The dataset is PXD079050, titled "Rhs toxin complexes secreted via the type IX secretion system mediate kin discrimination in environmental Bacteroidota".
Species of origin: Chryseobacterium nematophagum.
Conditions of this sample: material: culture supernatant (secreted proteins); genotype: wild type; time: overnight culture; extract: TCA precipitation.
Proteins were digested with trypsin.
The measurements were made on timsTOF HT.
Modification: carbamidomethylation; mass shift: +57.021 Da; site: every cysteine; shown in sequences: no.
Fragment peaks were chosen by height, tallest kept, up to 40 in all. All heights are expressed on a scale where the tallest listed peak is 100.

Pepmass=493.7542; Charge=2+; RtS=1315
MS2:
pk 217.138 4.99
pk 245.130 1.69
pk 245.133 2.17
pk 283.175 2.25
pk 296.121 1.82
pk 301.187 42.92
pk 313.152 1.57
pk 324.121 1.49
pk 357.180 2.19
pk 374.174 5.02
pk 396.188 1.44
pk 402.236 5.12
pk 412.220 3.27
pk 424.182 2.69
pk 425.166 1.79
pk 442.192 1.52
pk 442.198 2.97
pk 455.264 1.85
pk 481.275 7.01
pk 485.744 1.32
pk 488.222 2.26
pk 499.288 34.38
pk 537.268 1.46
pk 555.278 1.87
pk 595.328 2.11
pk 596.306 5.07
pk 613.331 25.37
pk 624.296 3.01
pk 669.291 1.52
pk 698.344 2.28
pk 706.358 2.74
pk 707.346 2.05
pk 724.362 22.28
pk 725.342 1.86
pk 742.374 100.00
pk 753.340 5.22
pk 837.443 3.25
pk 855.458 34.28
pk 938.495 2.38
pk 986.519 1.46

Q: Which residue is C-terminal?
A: Lysine (K).

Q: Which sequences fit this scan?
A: MIENPTPGK (confident)

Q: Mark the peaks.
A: 742.37 [y7], 301.19 [y3], 499.29 [y5], 855.46 [y8], 613.33 [y6], 724.36 [y7-H2O], 481.28 [y5-H2O], 402.24 [y4], 596.31 [y6-NH3], 374.17 [b3], 217.14 [a2], 837.44 [y8-H2O], 488.22 [b4], 283.18 [y3-H2O], 357.18 [IEN internal], 245.13 [b2], 725.34 [y7-NH3], 313.15 [NPT internal], 669.29 [b6-NH3], 442.19 [ENPT internal]

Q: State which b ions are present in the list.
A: b2, b3 and b4.

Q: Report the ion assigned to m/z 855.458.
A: The signal at m/z 855.458 is annotated y8: the last 8 residues (IENPTPGK), charge 1+.